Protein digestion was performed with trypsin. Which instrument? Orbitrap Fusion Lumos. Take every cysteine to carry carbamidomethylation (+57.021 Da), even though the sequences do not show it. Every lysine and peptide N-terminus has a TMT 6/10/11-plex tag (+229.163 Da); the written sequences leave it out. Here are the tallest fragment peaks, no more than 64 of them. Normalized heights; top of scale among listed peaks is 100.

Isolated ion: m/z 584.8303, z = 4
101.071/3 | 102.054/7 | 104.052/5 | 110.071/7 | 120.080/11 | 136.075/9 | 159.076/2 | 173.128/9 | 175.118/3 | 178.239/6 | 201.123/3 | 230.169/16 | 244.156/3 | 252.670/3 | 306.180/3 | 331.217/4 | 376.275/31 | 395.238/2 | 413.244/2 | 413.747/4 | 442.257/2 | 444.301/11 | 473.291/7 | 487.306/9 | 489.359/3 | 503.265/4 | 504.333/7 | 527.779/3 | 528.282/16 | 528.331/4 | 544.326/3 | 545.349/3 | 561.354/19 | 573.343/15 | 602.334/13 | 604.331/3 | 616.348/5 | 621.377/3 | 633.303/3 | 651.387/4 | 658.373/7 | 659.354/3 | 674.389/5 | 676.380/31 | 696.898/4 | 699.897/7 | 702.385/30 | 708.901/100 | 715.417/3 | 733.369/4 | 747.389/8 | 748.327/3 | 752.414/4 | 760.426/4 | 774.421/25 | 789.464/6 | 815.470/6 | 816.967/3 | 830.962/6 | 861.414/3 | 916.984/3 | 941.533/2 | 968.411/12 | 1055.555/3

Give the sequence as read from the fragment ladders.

Precursor m/z 584.8303 at 4+ works out to 2335.292 Da neutral mass.

y ladder, starting at 19.018 for water plus a proton, read from the C-terminus:
y1 376.275: +357.257 = K(+229.16)
y2 504.333: +128.058 = Q
y3 561.354: +57.021 = G
y4 676.380: +115.026 = possibly D
y5 789.464: +113.084 = L/I
Remaining mass between the last y ion and MH+: 1546.84 = a stretch that the mass alone does not identify

b ions read from the N-terminal end; the starting point is a proton (1.007):
b1 331.217: +330.210 = T with the terminal +229.16
b2 444.301: +113.084 = L/I
b3 573.343: +129.042 = E
b4 702.385: +129.042 = E
b5 815.470: +113.085 = L/I

The complement of y 789.464 lies 732.37 from b 815.470: a stretch that the mass alone does not identify

Sequence with mass gaps: TLEEL[gap 732.37]L[gap 115.026]GQK. I and L are not distinguished.

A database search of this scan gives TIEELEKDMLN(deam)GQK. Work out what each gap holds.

732.37: EK(tmt)DM, 732.368 by calculation
115.026: N(deam), 115.027 by calculation
Peptide mass: 2335.291 Da (calculated).

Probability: 0.99
Matched peaks:
mz,ion
376.275,y1
504.333,y2
252.670,y2^2+
561.354,y3
676.380,y4
789.464,y5
395.238,y5^2+
696.898,y8^2+
331.217,b1
444.301,b2
573.343,b3
702.385,b4
815.470,b5
651.387,b7^2+
708.901,b8^2+
774.421,b9^2+
830.962,b10^2+
916.984,b12^2+
487.306,y2-17
244.156,y2-17^2+
544.326,y3-17
658.373,y4-18
659.354,y4-17
752.414,y9-18^2+
699.897,b8-18^2+
545.349,a3
674.389,a4
473.291,internal KD
602.334,internal EKD
604.331,internal KDM
715.417,internal LEKD
733.369,internal EKDM
101.071,imm(Q)
102.054,imm(E)
104.052,imm(M)
230.169,intact tag